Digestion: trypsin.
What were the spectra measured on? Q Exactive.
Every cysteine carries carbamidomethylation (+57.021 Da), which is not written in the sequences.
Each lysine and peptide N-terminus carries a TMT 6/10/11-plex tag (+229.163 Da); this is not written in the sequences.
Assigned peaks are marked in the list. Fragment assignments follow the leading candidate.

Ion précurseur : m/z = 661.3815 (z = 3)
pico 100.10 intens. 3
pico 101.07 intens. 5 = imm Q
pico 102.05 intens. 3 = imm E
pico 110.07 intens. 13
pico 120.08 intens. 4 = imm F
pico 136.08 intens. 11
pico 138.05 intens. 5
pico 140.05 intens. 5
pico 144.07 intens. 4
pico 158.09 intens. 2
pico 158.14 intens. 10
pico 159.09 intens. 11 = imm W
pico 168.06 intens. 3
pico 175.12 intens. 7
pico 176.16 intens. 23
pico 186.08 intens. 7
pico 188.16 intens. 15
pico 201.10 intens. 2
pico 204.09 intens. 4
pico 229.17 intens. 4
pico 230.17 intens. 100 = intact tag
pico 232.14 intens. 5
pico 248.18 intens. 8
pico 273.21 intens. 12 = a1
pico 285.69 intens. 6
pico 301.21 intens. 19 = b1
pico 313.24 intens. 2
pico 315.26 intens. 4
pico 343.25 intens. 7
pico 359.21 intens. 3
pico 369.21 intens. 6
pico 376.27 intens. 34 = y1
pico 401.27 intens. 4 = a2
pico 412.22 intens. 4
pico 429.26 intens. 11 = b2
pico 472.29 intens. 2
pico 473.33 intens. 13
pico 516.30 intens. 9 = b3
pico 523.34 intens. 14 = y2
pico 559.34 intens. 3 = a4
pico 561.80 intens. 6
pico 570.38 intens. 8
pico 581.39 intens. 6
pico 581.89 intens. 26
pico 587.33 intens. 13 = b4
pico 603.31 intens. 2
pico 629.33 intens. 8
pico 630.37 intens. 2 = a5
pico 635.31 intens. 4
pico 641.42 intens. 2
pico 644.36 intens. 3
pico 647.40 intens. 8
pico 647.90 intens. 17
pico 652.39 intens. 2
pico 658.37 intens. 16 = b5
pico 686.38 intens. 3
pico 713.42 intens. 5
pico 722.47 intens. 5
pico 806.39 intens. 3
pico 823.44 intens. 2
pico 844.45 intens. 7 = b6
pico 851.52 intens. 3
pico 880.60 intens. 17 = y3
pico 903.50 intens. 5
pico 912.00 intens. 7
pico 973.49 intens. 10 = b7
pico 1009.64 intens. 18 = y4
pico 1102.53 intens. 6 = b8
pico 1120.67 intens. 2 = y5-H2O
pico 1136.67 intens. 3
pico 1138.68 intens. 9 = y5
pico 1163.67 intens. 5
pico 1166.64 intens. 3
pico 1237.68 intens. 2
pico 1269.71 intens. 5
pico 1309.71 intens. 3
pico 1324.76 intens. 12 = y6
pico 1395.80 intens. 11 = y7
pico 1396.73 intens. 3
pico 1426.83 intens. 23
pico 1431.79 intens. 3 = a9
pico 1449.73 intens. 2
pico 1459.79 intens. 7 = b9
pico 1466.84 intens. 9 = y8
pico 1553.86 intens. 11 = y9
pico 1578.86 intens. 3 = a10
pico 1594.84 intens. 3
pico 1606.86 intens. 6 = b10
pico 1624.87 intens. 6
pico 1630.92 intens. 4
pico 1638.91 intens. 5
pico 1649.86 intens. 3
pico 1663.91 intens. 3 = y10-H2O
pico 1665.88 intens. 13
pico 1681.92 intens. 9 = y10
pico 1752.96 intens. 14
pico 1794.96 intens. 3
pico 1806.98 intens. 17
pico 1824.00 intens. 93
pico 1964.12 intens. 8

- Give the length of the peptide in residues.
  Number of residues: 11.

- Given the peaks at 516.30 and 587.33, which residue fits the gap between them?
  The residue matching the gap of 71.03 is alanine (A), residue mass 71.04.

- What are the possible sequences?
    AQSAAWEEKFK - 99%

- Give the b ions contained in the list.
  b1, b2, b3, b4, b5, b6, b7, b8, b9 and b10.

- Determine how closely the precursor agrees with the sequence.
  Theory gives m/z 661.3820; the error is then -0.7 ppm.